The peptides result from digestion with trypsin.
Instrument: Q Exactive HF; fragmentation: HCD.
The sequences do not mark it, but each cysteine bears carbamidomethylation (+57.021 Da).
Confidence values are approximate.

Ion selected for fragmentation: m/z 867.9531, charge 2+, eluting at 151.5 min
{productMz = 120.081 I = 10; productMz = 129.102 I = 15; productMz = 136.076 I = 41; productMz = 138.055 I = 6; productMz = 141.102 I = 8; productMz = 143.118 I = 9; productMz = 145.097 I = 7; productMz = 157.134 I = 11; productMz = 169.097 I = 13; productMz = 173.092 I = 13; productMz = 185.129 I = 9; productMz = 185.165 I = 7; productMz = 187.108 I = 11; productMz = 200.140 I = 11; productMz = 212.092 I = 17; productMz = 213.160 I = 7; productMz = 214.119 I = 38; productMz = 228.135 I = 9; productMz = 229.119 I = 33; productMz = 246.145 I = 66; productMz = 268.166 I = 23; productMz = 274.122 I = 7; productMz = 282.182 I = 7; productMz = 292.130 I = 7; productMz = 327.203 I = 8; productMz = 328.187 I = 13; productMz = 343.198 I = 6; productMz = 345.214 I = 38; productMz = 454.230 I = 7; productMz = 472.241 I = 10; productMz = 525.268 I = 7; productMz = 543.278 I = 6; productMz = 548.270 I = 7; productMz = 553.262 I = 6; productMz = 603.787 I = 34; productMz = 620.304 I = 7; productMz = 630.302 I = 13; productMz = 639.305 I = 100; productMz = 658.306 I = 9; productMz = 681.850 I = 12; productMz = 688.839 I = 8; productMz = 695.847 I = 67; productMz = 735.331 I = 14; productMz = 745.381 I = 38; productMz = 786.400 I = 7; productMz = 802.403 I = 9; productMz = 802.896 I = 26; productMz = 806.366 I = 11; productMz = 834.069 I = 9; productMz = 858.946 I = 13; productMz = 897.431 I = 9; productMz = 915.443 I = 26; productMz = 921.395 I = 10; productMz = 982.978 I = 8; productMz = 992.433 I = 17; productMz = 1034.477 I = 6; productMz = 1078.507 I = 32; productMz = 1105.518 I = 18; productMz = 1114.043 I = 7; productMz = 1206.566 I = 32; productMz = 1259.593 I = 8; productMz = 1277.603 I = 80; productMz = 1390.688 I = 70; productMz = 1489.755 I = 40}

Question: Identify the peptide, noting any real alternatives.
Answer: ATLGEADKEYQAIVNL
Certainty: confident, 99%

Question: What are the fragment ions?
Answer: 246.145 (y2) | 345.214 (y3) | 173.092 (b2) | 343.198 (b4) | 472.241 (b5) | 543.278 (b6) | 658.306 (b7) | 786.400 (b8) | 915.443 (b9) | 1078.507 (b10) | 1206.566 (b11) | 603.787 (b11^2) | 1277.603 (b12) | 639.305 (b12^2) | 1390.688 (b13) | 695.847 (b13^2) | 1489.755 (b14) | 745.381 (b14^2) | 802.403 (b15^2) | 228.135 (y2-18) | 229.119 (y2-17) | 327.203 (y3-18) | 328.187 (y3-17) | 268.166 (b3-18) | 454.230 (b5-18) | 525.268 (b6-18) | 897.431 (b9-18) | 1259.593 (b12-18) | 630.302 (b12-18^2) | 145.097 (a2) | 858.946 (p-18^2) | 157.134 (internal-AI-28) | 185.129 (internal-AI) | 185.165 (internal-IV-28) | 213.160 (internal-IV) | 214.119 (internal-VN) | 292.130 (internal-YQ) | 136.076 (imm Y)

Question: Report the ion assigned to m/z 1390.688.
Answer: What appears at m/z 1390.688 is b13, namely the first 13 residues (ATLGEADKEYQAI), charge 1+.

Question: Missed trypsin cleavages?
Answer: 1 (after K8).

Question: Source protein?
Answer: Alpha-actinin, sarcomeric (A0A8R2HQU5), residues 589 to 604; the same sequence is also encoded elsewhere (other genes: 2).

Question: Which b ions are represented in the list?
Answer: b2, b4, b5, b6, b7, b8, b9, b10, b11, b12, b13, b14 and b15.